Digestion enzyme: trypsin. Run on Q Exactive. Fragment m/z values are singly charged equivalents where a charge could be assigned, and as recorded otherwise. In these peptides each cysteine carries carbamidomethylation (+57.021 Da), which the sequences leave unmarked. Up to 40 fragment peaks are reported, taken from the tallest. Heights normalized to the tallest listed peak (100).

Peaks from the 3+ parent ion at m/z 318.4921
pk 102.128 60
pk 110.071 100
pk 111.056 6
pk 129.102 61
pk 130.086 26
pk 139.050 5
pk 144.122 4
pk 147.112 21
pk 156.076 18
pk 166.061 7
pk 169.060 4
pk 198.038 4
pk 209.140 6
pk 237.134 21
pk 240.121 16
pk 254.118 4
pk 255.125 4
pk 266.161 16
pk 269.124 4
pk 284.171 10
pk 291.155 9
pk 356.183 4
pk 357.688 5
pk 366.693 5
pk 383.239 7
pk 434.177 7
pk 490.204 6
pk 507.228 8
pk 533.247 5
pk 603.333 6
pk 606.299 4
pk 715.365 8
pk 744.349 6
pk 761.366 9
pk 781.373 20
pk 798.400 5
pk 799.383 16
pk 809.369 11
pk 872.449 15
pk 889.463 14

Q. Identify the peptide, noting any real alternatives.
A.
1) M(+15.99)GQTHVHK (prob. 99%)

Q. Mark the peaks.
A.
147.112	y1 +K
284.171	y2 +H
383.239	y3 +V
434.177	b4
129.102	y1-H2O
130.086	y1-NH3
266.161	y2-H2O
603.333	y5-H2O
366.693	y6-NH3^2
269.124	b3-CH4SO
507.228	b5-CH4SO
606.299	b6-CH4SO
110.071	immonium H